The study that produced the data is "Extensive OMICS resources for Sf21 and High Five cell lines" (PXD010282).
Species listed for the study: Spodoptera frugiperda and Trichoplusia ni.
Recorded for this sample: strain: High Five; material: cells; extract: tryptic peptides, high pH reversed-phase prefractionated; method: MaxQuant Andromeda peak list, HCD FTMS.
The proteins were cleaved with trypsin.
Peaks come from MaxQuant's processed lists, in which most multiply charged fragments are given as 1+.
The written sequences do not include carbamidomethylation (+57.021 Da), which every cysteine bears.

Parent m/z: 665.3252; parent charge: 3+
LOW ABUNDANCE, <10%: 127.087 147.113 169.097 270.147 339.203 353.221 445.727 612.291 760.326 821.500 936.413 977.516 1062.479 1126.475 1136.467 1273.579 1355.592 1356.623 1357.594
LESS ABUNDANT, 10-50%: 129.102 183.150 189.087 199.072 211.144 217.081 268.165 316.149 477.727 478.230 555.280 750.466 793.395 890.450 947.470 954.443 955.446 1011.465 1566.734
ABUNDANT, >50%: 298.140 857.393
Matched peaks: y1 at 147.11, y6 at 760.33, y7 at 857.39, y8 at 954.44, y8++ at 477.73, y9 at 1011.47, y10 at 1126.48, y13 at 1355.59, b2 at 217.08, b3 at 316.15, y1-H2O at 129.10, y7-CH4SO at 793.40, y8-CH4SO++ at 445.73, y9-CH4SO at 947.47, b2-H2O at 199.07, b3-H2O at 298.14, a2 at 189.09, LP-CO internal at 183.15, LP internal at 211.14, PLG internal at 268.17, PLGA internal at 339.20, PLGATD internal at 555.28, y8 iso1 at 955.45
Match: DTVLPLGATDGPPTMM(ox)SFK, about even, 60%; or DTVLPLGATDGPPTM(ox)MSFK, about even, 40%
Protein: Serrate RNA effector molecule homolog (LOC113496972, A0A7E5VVN6)
Precursor neutral mass: 1992.954 Da